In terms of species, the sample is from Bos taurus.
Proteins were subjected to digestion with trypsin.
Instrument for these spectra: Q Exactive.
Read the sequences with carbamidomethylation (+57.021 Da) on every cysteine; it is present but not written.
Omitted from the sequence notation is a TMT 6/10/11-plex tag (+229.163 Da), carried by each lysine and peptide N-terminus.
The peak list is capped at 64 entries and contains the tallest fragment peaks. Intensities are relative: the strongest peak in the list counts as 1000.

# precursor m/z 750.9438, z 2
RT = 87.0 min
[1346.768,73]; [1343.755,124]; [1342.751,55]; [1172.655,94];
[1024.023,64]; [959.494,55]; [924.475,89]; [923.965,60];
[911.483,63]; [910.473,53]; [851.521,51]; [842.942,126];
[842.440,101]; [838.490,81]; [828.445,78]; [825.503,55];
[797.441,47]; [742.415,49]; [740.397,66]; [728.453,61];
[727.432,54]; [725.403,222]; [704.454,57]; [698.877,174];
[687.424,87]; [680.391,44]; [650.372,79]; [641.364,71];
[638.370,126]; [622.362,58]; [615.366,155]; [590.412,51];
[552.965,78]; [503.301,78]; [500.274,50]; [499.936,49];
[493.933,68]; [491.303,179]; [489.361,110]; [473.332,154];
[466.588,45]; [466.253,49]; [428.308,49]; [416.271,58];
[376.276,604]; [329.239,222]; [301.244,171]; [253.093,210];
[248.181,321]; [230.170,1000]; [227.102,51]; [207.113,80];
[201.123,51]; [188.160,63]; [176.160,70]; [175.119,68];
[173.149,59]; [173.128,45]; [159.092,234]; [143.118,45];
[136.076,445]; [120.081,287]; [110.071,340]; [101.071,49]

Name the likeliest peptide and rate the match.
VSSFFNTLK (high, 99%)

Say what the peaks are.
230.170,whole tag
376.276,y1
120.081,imm. F
329.239,b1
301.244,a1
489.361,y2
1172.655,y8
687.424,y4-NH3
650.372,b4
503.301,b3
911.483,b6
416.271,b2
704.454,y4
851.521,y5
590.412,y3
797.441,b5